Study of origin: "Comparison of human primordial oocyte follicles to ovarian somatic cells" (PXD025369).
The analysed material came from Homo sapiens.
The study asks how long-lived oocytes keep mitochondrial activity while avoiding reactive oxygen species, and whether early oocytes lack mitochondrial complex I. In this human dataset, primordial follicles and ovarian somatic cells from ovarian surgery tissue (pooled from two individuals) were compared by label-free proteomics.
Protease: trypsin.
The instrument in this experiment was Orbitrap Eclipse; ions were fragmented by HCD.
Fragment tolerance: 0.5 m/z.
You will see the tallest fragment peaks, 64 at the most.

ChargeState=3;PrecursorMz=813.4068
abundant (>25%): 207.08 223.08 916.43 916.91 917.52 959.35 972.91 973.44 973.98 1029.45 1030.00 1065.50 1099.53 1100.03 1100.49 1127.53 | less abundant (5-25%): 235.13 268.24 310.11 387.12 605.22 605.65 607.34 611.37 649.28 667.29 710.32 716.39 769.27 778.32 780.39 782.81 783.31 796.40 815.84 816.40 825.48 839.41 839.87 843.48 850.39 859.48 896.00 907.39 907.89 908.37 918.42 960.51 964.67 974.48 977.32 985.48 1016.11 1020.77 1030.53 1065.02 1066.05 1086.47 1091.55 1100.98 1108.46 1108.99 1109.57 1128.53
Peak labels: 223.08 = y(2) +FG; 310.11 = y(3) +S; 607.34 = y(6) +ILA; 1086.47 = y(21)++; 268.24 = b(3) +GPL; 917.52 = b(9); 716.39 = b(14)++; 815.84 = b(16)++ +QA; 859.48 = b(17)++ +S; 916.91 = b(18)++ +N; 973.44 = b(19)++ +I; 1030.00 = b(20)++ +L; 1065.50 = b(21)++ +A; 1108.46 = b(22)++ +S; 1099.53 = b(22)-H2O++; 780.39 = b(8) or b(15)++; 918.42 = b(9) iso1
First choice: GPLPLSSQHRGDADQASNILASFG
Probability: 90%
PTMs: none; Intensity explained: 37%; Backbone bonds with an ion: 10 of 23; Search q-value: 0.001; From protein: Matrin-3 (MATR3, P43243); Organism: Homo sapiens; Observed mass: 2437.199 Da